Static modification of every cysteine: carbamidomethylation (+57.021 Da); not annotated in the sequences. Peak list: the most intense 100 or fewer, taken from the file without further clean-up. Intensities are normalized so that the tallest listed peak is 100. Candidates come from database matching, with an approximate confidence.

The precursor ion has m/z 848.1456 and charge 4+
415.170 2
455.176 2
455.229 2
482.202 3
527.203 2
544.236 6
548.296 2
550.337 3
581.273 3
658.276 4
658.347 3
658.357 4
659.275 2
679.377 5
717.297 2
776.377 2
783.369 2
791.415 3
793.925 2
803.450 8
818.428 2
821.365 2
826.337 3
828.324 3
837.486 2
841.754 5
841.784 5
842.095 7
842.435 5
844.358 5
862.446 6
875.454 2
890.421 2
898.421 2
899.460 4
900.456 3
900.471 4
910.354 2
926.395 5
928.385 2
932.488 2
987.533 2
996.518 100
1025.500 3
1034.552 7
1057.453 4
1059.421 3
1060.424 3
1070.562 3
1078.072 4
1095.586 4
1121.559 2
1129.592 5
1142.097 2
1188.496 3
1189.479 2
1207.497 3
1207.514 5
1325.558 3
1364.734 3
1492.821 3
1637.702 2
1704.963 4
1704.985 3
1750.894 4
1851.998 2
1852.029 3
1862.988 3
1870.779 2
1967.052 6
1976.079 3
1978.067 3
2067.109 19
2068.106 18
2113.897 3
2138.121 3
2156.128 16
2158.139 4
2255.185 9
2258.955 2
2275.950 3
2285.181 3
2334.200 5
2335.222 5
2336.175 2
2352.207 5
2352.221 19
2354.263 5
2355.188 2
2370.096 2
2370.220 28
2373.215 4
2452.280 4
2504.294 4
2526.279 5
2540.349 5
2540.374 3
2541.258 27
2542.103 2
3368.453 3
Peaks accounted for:
y8 996.52
b5 544.24
y5 679.38
b7 844.36
y9 1095.59
b6 658.28
y7 899.46
y7 M+1 900.47
y4 550.34
b9 1060.42
b18-NH3 2113.90
b10 1207.50
y7 M+1 900.46
b7-H2O 826.34
b19-H2O 2275.95
internal GFNY 482.20
b8-NH3 928.39
b6 M+1 659.28
y9(2+) 548.30
b5-NH3 527.20
b10-H2O 1189.48
Proposed peptide: ETQNANWTN(deam)FYSNIQGFNYVPGYEYVLR at M+1
ID confidence: very low
Also possible: ETQNANWTN(deam)FYSNIQ(deam)GFNYVPGYEYVLR, very low; ETQNANWTN(deam)FYSN(deam)IQGFNYVPGYEYVLR, very low; ETQNANWTN(deam)FYSNIQGFN(deam)YVPGYEYVLR, very low
Protein's organism: Chryseobacterium nematophagum

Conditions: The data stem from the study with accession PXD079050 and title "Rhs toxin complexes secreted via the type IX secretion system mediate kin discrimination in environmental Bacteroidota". The sample was sourced from Chryseobacterium nematophagum. Enzyme: trypsin. MS used: timsTOF HT.